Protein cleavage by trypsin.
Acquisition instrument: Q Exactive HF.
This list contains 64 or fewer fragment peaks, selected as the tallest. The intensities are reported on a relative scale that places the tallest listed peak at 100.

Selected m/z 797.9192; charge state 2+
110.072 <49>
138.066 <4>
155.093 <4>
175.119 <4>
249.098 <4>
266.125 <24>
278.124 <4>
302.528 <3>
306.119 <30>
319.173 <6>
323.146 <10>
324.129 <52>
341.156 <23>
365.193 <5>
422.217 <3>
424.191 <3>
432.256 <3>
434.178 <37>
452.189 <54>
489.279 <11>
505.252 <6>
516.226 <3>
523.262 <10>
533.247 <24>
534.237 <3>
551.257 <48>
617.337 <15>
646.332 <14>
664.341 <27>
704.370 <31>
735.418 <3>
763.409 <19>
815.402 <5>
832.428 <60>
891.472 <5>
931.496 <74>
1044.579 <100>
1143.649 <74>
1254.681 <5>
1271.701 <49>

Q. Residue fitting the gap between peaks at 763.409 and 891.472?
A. gap=128.063; residue=glutamine (Q); residue mass=128.059

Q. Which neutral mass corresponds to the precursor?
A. 1593.824 Da, i.e. (m/z − 1.00728) × 2.

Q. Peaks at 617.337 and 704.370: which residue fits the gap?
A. gap=87.033; residue=serine (S); residue mass=87.032

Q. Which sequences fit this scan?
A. EGHQVLVQSGAGLGSR (confident, 99%)

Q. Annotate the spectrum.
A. y1 = 175.119 | y3 = 319.173 | y4 = 432.256 | y5 = 489.279 | y7 = 617.337 | y8 = 704.370 | y9 = 832.428 | y10 = 931.496 | y11 = 1044.579 | y12 = 1143.649 | y13 = 1271.701 | b3 = 324.129 | b4 = 452.189 | b5 = 551.257 | b6 = 664.341 | b7 = 763.409 | b8 = 891.472 | y9-17 = 815.402 | y13-17 = 1254.681 | b3-18 = 306.119 | b4-18 = 434.178 | b5-18 = 533.247 | b6-18 = 646.332 | a4 = 424.191 | a5 = 523.262 | a7 = 735.418 | int(HQ) = 266.125 | int(GHQ) = 323.146 | int(HQV) = 365.193 | int(GHQV) = 422.217 | immonium H = 110.072

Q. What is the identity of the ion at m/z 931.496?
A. For m/z 931.496, the assignment is y10: the last 10 residues (VQSGAGLGSR), charge 1+.